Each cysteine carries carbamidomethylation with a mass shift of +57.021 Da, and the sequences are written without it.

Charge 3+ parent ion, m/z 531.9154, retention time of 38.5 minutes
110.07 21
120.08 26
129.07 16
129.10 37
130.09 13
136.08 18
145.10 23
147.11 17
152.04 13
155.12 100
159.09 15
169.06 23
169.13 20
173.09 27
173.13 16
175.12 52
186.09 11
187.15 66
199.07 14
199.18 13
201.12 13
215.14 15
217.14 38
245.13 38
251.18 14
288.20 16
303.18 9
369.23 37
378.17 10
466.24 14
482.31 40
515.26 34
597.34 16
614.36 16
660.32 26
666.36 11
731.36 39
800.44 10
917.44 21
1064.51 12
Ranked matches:
1. GQDTQFWAGHYGAR (confidence 99%)
Modified residues: none | Elemental formula: C71H96N22O21 | Precursor mass error: +7.7 ppm | Intensity explained: 30% | Source protein: F-box only protein 27 (FBXO27, Q8NI29) | Species: Homo sapiens | Measured neutral mass: 1592.724 Da
Annotated peaks: imm. H at 110.07, imm. F at 120.08, imm. Y at 136.08, imm. W at 159.09, b(2)-NH3 at 169.06, y(1) at 175.12, b(2) at 186.09, y(3) at 303.18, y(4) at 466.24, y(6) at 660.32, y(7) at 731.36, y(8) at 917.44, y(9) at 1064.51

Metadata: The sample originates from Homo sapiens. Cleaved with trypsin. The data were collected using HCD fragmentation.